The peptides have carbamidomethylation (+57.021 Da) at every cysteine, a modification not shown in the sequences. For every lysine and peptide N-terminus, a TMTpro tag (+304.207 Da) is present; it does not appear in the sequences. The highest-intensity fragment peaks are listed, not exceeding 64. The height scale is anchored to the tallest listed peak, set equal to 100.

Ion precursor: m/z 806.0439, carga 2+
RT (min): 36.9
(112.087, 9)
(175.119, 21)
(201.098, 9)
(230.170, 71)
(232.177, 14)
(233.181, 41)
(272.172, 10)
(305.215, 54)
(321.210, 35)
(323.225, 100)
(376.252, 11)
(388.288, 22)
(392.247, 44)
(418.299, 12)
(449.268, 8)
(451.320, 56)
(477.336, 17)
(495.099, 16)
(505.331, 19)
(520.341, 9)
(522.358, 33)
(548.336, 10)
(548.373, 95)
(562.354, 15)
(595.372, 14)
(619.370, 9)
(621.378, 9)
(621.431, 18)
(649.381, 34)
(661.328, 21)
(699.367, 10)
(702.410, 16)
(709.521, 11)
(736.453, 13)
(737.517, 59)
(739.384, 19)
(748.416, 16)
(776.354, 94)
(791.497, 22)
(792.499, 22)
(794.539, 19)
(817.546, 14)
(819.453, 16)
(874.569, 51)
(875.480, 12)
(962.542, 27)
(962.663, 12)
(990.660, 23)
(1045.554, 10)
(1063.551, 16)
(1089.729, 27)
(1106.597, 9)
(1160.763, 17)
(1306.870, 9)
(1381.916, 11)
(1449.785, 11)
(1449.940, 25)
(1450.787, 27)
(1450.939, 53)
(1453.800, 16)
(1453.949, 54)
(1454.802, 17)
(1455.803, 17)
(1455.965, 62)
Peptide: KGPVVAK
Conf.: probable
Competing matches: none in contention
Modifications: only the fixed ones
Calculated monoisotopic mass: 1610.0701 Da
Precursor error: +2.0 ppm
Matched intensity: 25%
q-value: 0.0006
Peak assignments: cleaved tag (305.215) | y1+ (451.320) | y2-NH3+ (505.331) | y2+ (522.358) | y3+ (621.431) | a1+ (709.521) | b1+ (737.517) | b2+ (794.539) | y5+ (817.546) | y6+ (874.569) | a4+ (962.663) | b4+ (990.660) | b5+ (1089.729) | b6+ (1160.763)
Further peaks fit a co-eluting peptide: SGVAEAPVGSK, charge 2, m/z 805.47; its peaks: b2+ (449.268) | b3+ (548.336) | y3+ (595.372) | b4+ (619.370) | b5+ (748.416) | y5+ (791.497) | b6+ (819.453)

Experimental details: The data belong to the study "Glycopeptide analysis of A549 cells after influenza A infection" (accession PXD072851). Sample conditions: organism: Homo sapiens; influenza A virus; strain: A549; material: cells; fraction: F13. Proteins were cut into peptides with trypsin. The technique used to fragment the peptides was HCD.